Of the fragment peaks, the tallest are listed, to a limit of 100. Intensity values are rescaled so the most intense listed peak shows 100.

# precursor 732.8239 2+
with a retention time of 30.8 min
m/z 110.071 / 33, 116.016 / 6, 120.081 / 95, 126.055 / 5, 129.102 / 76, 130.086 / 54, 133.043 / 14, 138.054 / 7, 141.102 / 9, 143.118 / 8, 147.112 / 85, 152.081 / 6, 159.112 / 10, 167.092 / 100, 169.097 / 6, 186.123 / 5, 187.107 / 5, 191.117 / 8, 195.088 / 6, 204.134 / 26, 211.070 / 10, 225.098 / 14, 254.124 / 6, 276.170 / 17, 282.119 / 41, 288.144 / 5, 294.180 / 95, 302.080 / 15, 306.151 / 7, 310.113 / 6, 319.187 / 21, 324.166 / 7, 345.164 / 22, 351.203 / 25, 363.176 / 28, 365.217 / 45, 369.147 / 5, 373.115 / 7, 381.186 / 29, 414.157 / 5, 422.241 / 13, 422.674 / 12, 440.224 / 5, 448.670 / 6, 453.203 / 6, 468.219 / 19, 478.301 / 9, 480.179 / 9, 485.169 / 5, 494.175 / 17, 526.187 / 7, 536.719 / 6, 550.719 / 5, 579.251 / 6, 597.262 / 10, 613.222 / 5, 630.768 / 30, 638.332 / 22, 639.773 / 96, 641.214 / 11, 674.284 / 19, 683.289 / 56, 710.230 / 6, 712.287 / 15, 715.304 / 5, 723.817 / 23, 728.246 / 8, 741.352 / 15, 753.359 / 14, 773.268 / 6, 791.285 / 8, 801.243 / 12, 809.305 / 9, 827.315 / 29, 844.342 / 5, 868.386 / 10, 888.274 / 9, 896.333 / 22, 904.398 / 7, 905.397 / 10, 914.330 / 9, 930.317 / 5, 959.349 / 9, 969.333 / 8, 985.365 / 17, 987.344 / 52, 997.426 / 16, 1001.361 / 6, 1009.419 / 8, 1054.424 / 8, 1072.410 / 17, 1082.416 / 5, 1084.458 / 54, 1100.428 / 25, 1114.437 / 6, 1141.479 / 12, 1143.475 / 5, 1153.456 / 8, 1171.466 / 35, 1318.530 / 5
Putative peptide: VSH(cam)SEDDC(cam)LAFK
Chance of being right: 75%
Runners-up: something unlisted 25%
Neutral mass: 1463.633 Da
Identified fragments: immonium H at 110.07, immonium F at 120.08, y1-H2O at 129.10, y1-NH3 at 130.09, immonium C(cam) at 133.04, y1 at 147.11, a2 at 159.11, b2-H2O at 169.10, b2 at 187.11, int. SH(cam)-CO at 254.12, y2-H2O at 276.17, int. SH(cam) at 282.12, y2 at 294.18, b3-H2O at 363.18, y3 at 365.22, b3 at 381.19, b7 2+ at 414.16, a4 at 440.22, b4 at 468.22, y4 at 478.30, b8-H2O 2+ at 485.17, b8 2+ at 494.18, int. H(cam)SED at 526.19, b9 2+ at 550.72, b5-H2O at 579.25, b5 at 597.26, y10-H2O 2+ at 630.77, y5 at 638.33, y10 2+ at 639.77, y11-H2O 2+ at 674.28, y11 2+ at 683.29, b6 at 712.29, parent-H2O 2+ at 723.82, y6 at 753.36, b7-H2O at 809.31, b7 at 827.32, y7 at 868.39, a8 at 959.35, b8-H2O at 969.33, b8 at 987.34, y8 at 997.43, b9-H2O at 1082.42, y9 at 1084.46, b9 at 1100.43, a10 at 1143.48, b10-H2O at 1153.46, b10 at 1171.47, b11 at 1318.53

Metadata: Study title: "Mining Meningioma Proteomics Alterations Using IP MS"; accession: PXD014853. The sample originates from Homo sapiens. Experimental condition: material: brain tumor tissue lysate; treatment: immunoprecipitation with anti-ANXA2 antibody; extract: ANXA2 immunoprecipitate, SDS-PAGE separated. Protein cleavage by trypsin. Peptides were fragmented with HCD and the spectra were recorded on Q Exactive.